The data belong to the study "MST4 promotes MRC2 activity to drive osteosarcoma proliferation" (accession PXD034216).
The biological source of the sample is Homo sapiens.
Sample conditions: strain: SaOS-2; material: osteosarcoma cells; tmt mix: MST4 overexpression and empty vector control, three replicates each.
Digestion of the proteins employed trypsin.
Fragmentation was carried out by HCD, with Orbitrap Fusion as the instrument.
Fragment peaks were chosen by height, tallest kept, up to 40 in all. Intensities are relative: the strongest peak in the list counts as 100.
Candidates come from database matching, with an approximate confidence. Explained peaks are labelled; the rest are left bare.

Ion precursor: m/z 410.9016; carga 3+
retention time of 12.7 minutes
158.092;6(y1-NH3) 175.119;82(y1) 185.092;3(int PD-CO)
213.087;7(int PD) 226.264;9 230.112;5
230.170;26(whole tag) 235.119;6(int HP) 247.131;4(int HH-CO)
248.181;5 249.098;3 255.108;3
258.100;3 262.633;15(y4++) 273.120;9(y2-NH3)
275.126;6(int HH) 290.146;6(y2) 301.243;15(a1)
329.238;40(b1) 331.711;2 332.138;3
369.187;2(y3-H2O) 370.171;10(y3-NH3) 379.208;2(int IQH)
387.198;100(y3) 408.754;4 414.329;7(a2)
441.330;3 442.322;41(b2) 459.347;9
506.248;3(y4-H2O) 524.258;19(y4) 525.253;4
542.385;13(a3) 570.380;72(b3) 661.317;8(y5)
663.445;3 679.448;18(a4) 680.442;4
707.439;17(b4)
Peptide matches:
* [TMT6plex]-VIQHHPDR 0.99
Modifications: a TMT 6/10/11-plex tag on the N-terminus; Intensity explained: 90%; Backbone bonds with an ion: 7 of 7; Protein's organism: Homo sapiens; Observed mass: 1229.683 Da; Order not fixed by the main ion series: none